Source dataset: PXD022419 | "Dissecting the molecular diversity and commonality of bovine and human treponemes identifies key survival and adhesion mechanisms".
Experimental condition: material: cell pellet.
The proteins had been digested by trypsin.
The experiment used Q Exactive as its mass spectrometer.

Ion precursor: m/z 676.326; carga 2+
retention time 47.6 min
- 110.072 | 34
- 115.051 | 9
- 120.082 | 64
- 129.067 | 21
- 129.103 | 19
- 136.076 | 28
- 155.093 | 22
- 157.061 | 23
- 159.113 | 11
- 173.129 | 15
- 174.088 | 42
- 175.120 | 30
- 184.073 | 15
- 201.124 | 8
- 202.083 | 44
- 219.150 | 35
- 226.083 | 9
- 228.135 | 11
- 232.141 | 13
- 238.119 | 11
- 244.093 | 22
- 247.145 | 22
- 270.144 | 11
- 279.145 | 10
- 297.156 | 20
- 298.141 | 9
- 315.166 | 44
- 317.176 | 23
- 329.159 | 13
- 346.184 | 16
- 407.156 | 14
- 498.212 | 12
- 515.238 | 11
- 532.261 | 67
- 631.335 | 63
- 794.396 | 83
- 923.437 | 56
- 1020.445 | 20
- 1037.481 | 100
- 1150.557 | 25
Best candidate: NSLNEYVWNGR
Probability correct: 99%
Modified residues: none | Molecular formula: C59H86N18O19 | Calculated mass: 1350.6317 Da | Share of listed intensity explained: 70% | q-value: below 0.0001 | Precursor neutral mass: 1350.637 Da
Annotated peaks: y8 = 1037.481 | y6 = 794.396 | y4 = 532.261 | y5 = 631.335 | y7 = 923.437 | b2 = 202.083 | b3 = 315.166 | a2 = 174.088 | y1 = 175.120 | imm Y = 136.076 | y9 = 1150.557 | int. NE = 244.093 | b3-H2O = 297.156 | y8-NH3 = 1020.445 | y3 = 346.184 | b2-H2O = 184.073 | int. SL-CO = 173.129 | int. NEY = 407.156 | y2 = 232.141 | y3-NH3 = 329.159 | y4-NH3 = 515.238 | int. LN = 228.135 | int. NE-H2O = 226.083 | b3-NH3 = 298.141 | int. SL = 201.124